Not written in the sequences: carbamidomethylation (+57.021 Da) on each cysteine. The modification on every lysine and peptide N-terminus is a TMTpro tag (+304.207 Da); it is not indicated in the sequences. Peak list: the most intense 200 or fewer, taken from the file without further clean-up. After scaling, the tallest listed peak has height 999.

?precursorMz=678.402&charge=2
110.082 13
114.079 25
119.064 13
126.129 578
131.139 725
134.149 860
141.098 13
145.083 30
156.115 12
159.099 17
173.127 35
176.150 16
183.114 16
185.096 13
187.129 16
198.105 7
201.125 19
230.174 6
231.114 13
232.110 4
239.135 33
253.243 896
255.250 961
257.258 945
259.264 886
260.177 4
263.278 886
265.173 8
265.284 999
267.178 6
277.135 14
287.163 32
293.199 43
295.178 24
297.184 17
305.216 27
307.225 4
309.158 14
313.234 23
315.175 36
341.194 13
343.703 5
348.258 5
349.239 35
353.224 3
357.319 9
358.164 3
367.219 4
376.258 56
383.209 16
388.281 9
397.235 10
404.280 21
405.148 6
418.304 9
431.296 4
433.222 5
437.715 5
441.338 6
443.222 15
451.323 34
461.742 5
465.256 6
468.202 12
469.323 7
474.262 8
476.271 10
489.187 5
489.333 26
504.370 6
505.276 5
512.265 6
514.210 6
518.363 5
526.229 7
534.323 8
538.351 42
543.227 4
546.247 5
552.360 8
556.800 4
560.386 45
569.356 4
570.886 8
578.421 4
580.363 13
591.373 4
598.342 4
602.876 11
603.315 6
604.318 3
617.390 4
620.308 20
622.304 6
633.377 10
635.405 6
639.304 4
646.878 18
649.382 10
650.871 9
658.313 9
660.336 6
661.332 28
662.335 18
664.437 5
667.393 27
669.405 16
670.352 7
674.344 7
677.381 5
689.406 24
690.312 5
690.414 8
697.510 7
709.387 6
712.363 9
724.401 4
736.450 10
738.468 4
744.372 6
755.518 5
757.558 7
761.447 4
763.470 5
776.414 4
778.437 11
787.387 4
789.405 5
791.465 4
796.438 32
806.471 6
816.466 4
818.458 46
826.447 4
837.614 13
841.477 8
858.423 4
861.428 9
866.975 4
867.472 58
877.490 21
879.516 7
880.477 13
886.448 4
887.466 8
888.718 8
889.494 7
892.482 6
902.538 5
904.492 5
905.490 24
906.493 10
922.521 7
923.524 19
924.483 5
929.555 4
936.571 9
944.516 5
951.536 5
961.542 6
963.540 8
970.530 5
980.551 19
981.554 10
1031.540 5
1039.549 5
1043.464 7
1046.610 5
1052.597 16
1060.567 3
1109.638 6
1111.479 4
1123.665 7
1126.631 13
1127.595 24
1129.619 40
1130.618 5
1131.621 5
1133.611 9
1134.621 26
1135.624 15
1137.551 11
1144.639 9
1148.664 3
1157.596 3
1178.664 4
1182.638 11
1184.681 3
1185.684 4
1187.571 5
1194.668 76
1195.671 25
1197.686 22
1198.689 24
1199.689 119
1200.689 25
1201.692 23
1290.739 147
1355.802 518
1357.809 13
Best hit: ALAEESK 0.45; else AIAEESK 0.45
Ion assignments (best match):
126.129	reporter ion
131.139	reporter ion
134.149	reporter ion
305.216	intact tag
348.258	a1
376.258	b1
451.323	y1
489.333	b2
538.351	y2
649.382	y3-H2O
667.393	y3
669.405	parent-H2O(2+)
689.406	b4
690.414	b4 M+1
778.437	y4-H2O
796.438	y4
818.458	b5
867.472	y5
877.490	a6
887.466	b6-H2O
905.490	b6
906.493	b6 M+1
963.540	y6-NH3
980.551	y6
981.554	y6 M+1
1355.802	parent

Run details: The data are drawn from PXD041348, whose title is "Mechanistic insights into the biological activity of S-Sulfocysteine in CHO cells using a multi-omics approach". Source organism: Cricetulus griseus. The sample: run type: fraction series; strain: CHO-K1 GS; material: cells; extract: tryptic peptides, high pH reversed-phase fraction; fraction: fraction 2. Protease used: trypsin. The mass spectrometer used for acquisition was timsTOF Pro.